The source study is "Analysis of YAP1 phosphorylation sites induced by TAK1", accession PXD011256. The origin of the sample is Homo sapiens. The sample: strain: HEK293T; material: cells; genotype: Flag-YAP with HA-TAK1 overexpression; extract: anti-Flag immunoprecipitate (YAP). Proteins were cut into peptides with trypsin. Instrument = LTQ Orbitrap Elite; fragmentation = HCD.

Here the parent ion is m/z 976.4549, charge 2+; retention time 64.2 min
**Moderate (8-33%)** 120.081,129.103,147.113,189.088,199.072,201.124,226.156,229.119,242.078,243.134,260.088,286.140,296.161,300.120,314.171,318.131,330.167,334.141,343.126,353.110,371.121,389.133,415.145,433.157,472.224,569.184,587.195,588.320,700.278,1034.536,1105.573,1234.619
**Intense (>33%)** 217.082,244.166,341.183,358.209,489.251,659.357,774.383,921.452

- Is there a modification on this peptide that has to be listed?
  Modified: yes (deamidation on N12).

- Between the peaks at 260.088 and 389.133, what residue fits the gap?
  Taking the difference yields 129.045, in agreement with glutamate (E), residue mass 129.043.

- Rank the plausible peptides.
  - GDSETDLEALFN(deam)AVMNPK: 0.99

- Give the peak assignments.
  147.113 y(1); 244.166 y(2); 358.209 y(3); 489.251 y(4); 588.320 y(5); 659.357 y(6); 774.383 y(7); 921.452 y(8); 1034.536 y(9); 1105.573 y(10); 1234.619 y(11); 260.088 b(3); 389.133 b(4); 129.103 y(1)-H2O; 226.156 y(2)-H2O; 341.183 y(3)-NH3; 472.224 y(4)-NH3; 242.078 b(3)-H2O; 371.121 b(4)-H2O; 587.195 b(6)-H2O; 700.278 b(7)-H2O; 189.088 int SE-CO; 199.072 int SE-H2O; 201.124 int DL-CO; 217.082 int SE; 229.119 int DL; 243.134 int LE; 286.140 int N(deam)AV; 296.161 int LEA-H2O; 300.120 int SET-H2O; 314.171 int LEA; 318.131 int SET; 330.167 int TDL; 334.141 int FN(deam)A; 433.157 int DSET; 120.081 imm F

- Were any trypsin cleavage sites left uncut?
  Zero.

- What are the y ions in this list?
  y1, y2, y3, y4, y5, y6, y7, y8, y9, y10 and y11.